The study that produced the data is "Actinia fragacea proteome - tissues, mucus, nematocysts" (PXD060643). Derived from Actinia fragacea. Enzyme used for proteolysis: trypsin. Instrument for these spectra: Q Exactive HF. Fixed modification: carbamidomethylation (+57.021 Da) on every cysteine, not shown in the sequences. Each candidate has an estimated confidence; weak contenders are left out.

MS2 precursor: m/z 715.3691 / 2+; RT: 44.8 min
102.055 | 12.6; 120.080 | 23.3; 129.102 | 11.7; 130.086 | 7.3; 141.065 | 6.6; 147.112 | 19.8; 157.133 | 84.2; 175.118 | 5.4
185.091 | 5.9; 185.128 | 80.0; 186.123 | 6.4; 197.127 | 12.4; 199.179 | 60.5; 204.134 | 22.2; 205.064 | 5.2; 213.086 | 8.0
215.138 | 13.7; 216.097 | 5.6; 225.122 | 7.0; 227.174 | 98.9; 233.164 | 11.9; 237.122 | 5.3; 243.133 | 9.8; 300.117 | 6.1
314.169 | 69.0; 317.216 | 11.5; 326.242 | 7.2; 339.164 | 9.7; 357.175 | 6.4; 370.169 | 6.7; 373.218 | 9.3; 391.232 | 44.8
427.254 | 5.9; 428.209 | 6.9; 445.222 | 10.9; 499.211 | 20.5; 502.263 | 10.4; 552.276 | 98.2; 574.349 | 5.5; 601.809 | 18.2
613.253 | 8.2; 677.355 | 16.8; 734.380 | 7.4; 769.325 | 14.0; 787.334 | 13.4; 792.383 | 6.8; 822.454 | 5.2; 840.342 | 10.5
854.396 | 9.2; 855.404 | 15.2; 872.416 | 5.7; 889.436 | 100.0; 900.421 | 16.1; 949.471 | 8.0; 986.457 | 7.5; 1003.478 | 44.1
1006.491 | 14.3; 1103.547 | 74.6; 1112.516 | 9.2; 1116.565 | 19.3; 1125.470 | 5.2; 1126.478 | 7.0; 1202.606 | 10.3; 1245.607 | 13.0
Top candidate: AIEINPDSAQPFK
Probability correct: 0.99
Modifications: none | Elemental formula: C64H100N16O21 | Precursor mass error: -0.9 ppm | Share of listed intensity explained: 53% | Source protein: Hsc70-interacting protein-like isoform X1 (LOC116288312, A0A6P8H644) | Residues: 184-196 | Neutral mass: 1428.724 Da
Peak labels: y1 at 147.112 | y3 at 391.232 | y6 at 677.355 | y7 at 792.383 | y8 at 889.436 | y8²⁺ at 445.222 | y9 at 1003.478 | y10 at 1116.565 | y11 at 1245.607 | b2 at 185.128 | b3 at 314.169 | b4 at 427.254 | y1-H2O at 129.102 | y1-NH3 at 130.086 | y3-H2O at 373.218 | y4-NH3 at 502.263 | y8-NH3 at 872.416 | y9-NH3 at 986.457 | a2 at 157.133 | internal PD-CO at 185.091 | internal PD at 213.086 | internal IE-CO at 215.138 | internal IE-H2O at 225.122 | internal IE at 243.133 | internal PDS at 300.117 | internal EIN-H2O at 339.164 | internal EIN at 357.175 | internal PDSAQ at 499.211 | imm(E) at 102.055 | imm(F) at 120.080